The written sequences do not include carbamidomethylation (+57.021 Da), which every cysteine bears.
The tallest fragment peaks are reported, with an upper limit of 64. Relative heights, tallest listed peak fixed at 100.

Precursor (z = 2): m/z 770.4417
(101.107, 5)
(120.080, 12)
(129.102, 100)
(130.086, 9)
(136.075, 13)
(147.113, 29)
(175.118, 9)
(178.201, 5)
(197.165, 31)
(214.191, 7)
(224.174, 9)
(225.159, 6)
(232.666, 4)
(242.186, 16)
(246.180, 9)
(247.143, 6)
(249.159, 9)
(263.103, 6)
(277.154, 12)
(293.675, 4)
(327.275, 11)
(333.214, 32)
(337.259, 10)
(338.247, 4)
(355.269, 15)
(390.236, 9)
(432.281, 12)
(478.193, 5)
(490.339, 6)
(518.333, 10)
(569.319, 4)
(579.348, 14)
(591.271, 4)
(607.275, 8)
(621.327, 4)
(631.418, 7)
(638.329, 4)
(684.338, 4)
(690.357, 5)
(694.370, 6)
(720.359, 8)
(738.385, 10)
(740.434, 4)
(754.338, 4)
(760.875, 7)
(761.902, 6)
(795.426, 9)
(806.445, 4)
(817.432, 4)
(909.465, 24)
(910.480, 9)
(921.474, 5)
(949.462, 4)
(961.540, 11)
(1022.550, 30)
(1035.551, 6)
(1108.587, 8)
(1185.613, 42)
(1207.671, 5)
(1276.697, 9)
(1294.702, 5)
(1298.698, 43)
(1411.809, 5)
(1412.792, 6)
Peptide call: KIIYLNTDFVSVK (99%)
Mods: none
Formula: C73H118N16O20
Precursor error: -1.3 ppm
Backbone bonds with an ion: 11 of 12
Order not fixed by the main ion series: K1-I2
Annotation:
(101.107, 5) = a1
(120.080, 12) = Imm-F
(129.102, 100) = y1-H2O
(130.086, 9) = y1-NH3
(136.075, 13) = Imm-Y
(147.113, 29) = y1
(175.118, 9) = unassigned
(178.201, 5) = unassigned
(197.165, 31) = unassigned
(214.191, 7) = a2
(224.174, 9) = b2-H2O
(225.159, 6) = b2-NH3
(232.666, 4) = unassigned
(242.186, 16) = b2
(246.180, 9) = y2
(247.143, 6) = FV internal
(249.159, 9) = IY-CO internal
(263.103, 6) = DF internal
(277.154, 12) = IY internal
(293.675, 4) = unassigned
(327.275, 11) = a3
(333.214, 32) = y3
(337.259, 10) = b3-H2O
(338.247, 4) = b3-NH3
(355.269, 15) = b3
(390.236, 9) = IIY internal
(432.281, 12) = y4
(478.193, 5) = NTDF internal
(490.339, 6) = a4
(518.333, 10) = b4
(569.319, 4) = unassigned
(579.348, 14) = y5
(591.271, 4) = unassigned
(607.275, 8) = unassigned
(621.327, 4) = unassigned
(631.418, 7) = b5
(638.329, 4) = unassigned
(684.338, 4) = unassigned
(690.357, 5) = unassigned
(694.370, 6) = y6
(720.359, 8) = unassigned
(738.385, 10) = unassigned
(740.434, 4) = unassigned
(754.338, 4) = unassigned
(760.875, 7) = unassigned
(761.902, 6) = unassigned
(795.426, 9) = y7
(806.445, 4) = unassigned
(817.432, 4) = unassigned
(909.465, 24) = y8
(910.480, 9) = unassigned
(921.474, 5) = unassigned
(949.462, 4) = unassigned
(961.540, 11) = b8
(1022.550, 30) = y9
(1035.551, 6) = unassigned
(1108.587, 8) = unassigned
(1185.613, 42) = y10
(1207.671, 5) = b10
(1276.697, 9) = b11-H2O
(1294.702, 5) = b11
(1298.698, 43) = y11
(1411.809, 5) = unassigned
(1412.792, 6) = unassigned

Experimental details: Which fragmentation method? HCD. Origin: chemical peptide synthesis.